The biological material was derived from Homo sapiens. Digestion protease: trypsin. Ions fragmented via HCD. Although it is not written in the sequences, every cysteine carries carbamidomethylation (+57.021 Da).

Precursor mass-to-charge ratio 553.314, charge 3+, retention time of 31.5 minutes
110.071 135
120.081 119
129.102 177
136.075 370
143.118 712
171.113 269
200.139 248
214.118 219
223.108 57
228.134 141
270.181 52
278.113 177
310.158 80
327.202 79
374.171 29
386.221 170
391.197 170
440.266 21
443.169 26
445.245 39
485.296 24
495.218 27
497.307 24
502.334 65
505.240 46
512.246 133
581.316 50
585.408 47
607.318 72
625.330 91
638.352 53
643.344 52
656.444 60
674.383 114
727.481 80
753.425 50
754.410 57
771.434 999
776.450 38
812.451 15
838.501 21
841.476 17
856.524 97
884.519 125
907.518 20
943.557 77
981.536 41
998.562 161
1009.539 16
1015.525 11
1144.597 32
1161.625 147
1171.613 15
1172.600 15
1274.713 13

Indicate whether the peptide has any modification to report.
Modifications to report: none.

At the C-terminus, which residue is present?
Lysine, K.

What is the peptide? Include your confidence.
  GLVNLYNLPGDNKLK: 99%

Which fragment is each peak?
771.43 = y_7; 143.12 = a_2; 136.08 = imm. Y; 171.11 = b_2; 200.14 = internal NL-CO; 214.12 = internal VN; 278.11 = internal YN; 129.10 = y_1-H2O; 386.22 = y_7 2+; 391.20 = internal NLY; 998.56 = y_9; 1161.63 = y_10; 228.13 = internal NL; 512.25 = internal PGDNK; 884.52 = y_8; 674.38 = y_6; 625.33 = internal PGDNKL; 327.20 = internal LVN; 502.33 = y_4; 754.41 = y_7-NH3; 270.18 = b_3; 643.34 = b_6-NH3; 753.43 = y_7-H2O; 581.32 = y_10 2+; 505.24 = internal NLYN; 981.54 = y_9-NH3; 1144.60 = y_10-NH3; 497.31 = b_5; 1274.71 = y_11

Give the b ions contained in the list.
b2, b3 and b5.